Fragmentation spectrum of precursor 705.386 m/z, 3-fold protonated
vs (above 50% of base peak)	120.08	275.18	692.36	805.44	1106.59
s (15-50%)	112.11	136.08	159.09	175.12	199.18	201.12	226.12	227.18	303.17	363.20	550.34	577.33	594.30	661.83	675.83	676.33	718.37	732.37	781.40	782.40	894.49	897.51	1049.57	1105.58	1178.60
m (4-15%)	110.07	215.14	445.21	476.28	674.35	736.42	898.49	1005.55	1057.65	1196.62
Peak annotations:
175.12 y1 +R
363.20 y3 +TS
476.28 y4 +L
577.33 y5 +T
692.36 y6 +D
805.44 y7 +L
227.18 b2 +LL
897.51 b8
1196.62 b11 +PDS
674.35 y6-H2O
1178.60 b11-H2O
199.18 a2
Best candidate: LLSVLQQDPDSILDTLTSR
Reliability: 0.99
Alternative assignments: nothing close
Chemical formula: C91H156N24O33 | Protein: Caspase recruitment domain family, member 6 (Card6, D3ZVT3) | Protein's organism: Rattus norvegicus | Measured neutral mass: 2113.136 Da

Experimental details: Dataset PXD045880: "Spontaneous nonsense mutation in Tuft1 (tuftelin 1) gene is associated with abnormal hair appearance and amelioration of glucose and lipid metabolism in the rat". The origin of the sample is Rattus norvegicus. The sample: strain: BXH6 recombinant inbred; material: liver; genotype: Tuft1 nonsense mutant. Proteins were digested with trypsin. The mass spectrometer used was Orbitrap Exploris 480, with HCD as the fragmentation method.